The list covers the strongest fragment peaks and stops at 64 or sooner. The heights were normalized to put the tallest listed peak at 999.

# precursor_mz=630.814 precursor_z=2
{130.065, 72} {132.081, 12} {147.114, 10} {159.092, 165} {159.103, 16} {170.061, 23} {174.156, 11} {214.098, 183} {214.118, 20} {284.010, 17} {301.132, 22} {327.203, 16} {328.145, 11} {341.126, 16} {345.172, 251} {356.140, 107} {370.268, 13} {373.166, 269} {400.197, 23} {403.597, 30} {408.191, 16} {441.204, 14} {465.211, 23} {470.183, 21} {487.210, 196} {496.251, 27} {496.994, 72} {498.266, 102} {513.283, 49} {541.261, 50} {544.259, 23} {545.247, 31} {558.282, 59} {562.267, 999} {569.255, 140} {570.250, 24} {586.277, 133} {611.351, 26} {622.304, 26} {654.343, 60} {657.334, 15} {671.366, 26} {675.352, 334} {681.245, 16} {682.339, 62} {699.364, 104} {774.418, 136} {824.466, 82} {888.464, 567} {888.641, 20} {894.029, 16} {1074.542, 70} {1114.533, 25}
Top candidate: WWNVLPGNM[+15.9949]K (99%)
Theoretical neutral mass: 1259.6121 Da
Explained intensity: 82%
Backbone bonds with an ion: 8 of 9
Species: Homo sapiens
Measured neutral mass: 1259.613 Da
Residues whose order the peaks leave open: N8-M9
Ion assignments:
* 147.114 = y(1)
* 159.092 = imm W
* 214.118 = int. NV
* 301.132 = int. WN
* 327.203 = int. NVL
* 345.172 = a(2)
* 373.166 = b(2)
* 400.197 = int. WNV
* 408.191 = y(3)
* 465.211 = y(4)
* 470.183 = b(3)-NH3
* 487.210 = b(3)
* 498.266 = y(5)-CH4SO
* 513.283 = int. WNVL
* 545.247 = y(5)-NH3
* 558.282 = a(4)
* 562.267 = y(5)
* 569.255 = b(4)-NH3
* 586.277 = b(4)
* 611.351 = y(6)-CH4SO
* 622.304 = precursor-NH3++
* 671.366 = a(5)
* 675.352 = y(6)
* 682.339 = b(5)-NH3
* 699.364 = b(5)
* 774.418 = y(7)
* 824.466 = y(8)-CH4SO
* 888.464 = y(8)
* 1074.542 = y(9)

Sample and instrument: Taxon: Homo sapiens. Digestion: trypsin. The experiment used HCD for fragmentation.